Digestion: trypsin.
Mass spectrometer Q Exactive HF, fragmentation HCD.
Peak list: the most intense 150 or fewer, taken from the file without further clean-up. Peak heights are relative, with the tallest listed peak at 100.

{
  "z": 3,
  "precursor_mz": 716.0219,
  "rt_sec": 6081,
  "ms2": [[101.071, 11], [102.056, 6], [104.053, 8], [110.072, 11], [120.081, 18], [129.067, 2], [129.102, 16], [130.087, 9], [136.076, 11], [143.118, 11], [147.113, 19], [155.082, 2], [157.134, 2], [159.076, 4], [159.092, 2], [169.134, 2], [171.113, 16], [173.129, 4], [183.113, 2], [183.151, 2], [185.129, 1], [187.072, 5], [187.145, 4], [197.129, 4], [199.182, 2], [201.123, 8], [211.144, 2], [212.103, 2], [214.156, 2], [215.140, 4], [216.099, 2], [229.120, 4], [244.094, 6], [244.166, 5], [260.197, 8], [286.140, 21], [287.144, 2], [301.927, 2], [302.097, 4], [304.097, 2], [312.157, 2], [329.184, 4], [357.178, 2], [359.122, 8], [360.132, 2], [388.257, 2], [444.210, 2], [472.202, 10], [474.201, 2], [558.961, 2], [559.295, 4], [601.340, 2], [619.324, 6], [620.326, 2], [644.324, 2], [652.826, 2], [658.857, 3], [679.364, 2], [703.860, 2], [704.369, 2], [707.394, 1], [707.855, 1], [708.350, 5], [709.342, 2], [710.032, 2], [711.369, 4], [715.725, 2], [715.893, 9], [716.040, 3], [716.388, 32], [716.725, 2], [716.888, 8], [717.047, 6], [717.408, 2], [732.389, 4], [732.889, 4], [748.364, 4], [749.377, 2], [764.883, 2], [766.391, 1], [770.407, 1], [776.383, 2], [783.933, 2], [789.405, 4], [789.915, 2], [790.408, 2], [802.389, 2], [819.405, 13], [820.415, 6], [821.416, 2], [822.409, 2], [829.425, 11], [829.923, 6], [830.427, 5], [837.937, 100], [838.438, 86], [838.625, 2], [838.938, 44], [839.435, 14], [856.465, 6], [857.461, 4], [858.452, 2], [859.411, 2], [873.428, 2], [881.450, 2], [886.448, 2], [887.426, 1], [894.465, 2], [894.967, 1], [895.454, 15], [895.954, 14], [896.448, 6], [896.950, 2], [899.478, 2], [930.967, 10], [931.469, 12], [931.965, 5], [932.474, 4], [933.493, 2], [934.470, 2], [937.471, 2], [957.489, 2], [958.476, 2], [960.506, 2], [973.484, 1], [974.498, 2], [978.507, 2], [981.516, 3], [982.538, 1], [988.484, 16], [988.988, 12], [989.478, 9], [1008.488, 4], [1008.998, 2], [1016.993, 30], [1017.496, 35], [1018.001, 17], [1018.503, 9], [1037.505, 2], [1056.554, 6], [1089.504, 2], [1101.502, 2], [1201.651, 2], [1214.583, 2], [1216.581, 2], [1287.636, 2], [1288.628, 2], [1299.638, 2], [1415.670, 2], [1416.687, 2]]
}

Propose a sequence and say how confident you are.
LGDADPNFDRLIAECQQLK (prob. 90%)

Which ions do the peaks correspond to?
147.113 [y1 +K], 260.197 [y2 +L], 388.257 [y3 +Q], 619.324 [y5 +CQ], 748.364 [y6 +E], 819.405 [y7 +A], 601.340 [y10^2 +RLI], 658.857 [y11^2 +D], 732.389 [y12^2 +F], 789.405 [y13^2 +N], 837.937 [y14^2 +P], 895.454 [y15^2 +D], 930.967 [y16^2 +A], 988.484 [y17^2 +D], 1016.993 [y18^2 +G], 171.113 [b2 +LG], 286.140 [b3 +D], 357.178 [b4 +A], 472.202 [b5 +D], 1101.502 [b10], 1214.583 [b11 +L], 129.102 [y1-18], 130.087 [y1-17], 829.425 [y14-17^2], 886.448 [y15-18^2], 1008.488 [y18-17^2], 143.118 [a2], 329.184 [a4], 444.210 [a5], 157.134 [int(IA-28)], 159.076 [int(DA-28)], 185.129 [int(IA)], 187.072 [int(DA)], 212.103 [int(PN)], 244.094 [int(GDA)], 302.097 [int(DAD)], 304.097 [int(AEC)], 359.122 [int(GDAD)], 360.132 [int(CQQ)], 474.201 [int(DPNF)], 101.071 [imm(Q)], 102.056 [imm(E)], 120.081 [imm(F)], 287.144 [b3 iso1], 620.326 [y5 iso1], 732.889 [y12^2 iso1], 820.415 [y7 iso1], 821.416 [y7 iso2], 829.923 [y14-17^2 iso1], 830.427 [y14-17^2 iso2], 838.438 [y14^2 iso1], 838.938 [y14^2 iso2], 839.435 [y14^2 iso3], 895.954 [y15^2 iso1], 931.469 [y16^2 iso1], 931.965 [y16^2 iso2], 932.474 [y16^2 iso3], 988.988 [y17^2 iso1], 1008.998 [y18-17^2 iso1], 1017.496 [y18^2 iso1], 1018.001 [y18^2 iso2], 1018.503 [y18^2 iso3]

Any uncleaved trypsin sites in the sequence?
Count: 1. Location: after R10.

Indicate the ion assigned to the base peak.
The peak at m/z 837.937 belongs to y14^2, i.e. the last 14 residues (PNFDRLIAECQQLK), charge 2+.

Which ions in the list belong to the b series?
b2, b3, b4, b5, b10 and b11.